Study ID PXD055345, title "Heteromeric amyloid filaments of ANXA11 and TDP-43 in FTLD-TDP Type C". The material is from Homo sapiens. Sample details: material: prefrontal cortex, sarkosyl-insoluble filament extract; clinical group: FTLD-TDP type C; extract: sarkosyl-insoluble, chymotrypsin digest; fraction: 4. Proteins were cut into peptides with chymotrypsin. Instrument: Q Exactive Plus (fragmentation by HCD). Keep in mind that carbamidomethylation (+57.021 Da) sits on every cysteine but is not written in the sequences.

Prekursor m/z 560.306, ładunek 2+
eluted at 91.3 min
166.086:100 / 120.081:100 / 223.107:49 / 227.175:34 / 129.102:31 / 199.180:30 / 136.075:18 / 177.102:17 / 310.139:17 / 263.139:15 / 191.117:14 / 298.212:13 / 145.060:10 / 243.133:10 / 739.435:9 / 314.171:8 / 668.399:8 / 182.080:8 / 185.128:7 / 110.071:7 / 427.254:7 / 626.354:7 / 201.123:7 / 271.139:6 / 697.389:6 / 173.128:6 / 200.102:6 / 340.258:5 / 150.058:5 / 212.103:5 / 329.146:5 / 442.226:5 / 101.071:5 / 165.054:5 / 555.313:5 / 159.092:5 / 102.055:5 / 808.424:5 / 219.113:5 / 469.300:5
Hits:
#1 ILLEAQAASGF: 0.99
Mods: none
Calculated monoisotopic mass: 1118.5972 Da
Intensity explained: 69%
Backbone bonds with an ion: 8 of 10
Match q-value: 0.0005
Protein match: Plectin (PLEC, Q15149)
Protein positions: 2865-2875
Observed mass: 1118.597 Da
Residues whose order the peaks leave open: A5-Q6
Assigned peaks: 101.071 imm Q, 102.055 imm E, 120.081 imm F, 145.060 int. SG, 166.086 y1, 199.180 a2, 200.102 int. AQ, 223.107 y2, 227.175 b2, 243.133 int. LE, 271.139 int. AQA, 310.139 y3, 314.171 int. LEA, 329.146 int. EAQ, 340.258 b3, 427.254 int. LLEA, 442.226 int. LEAQ, 469.300 b4, 668.399 b6, 739.435 b7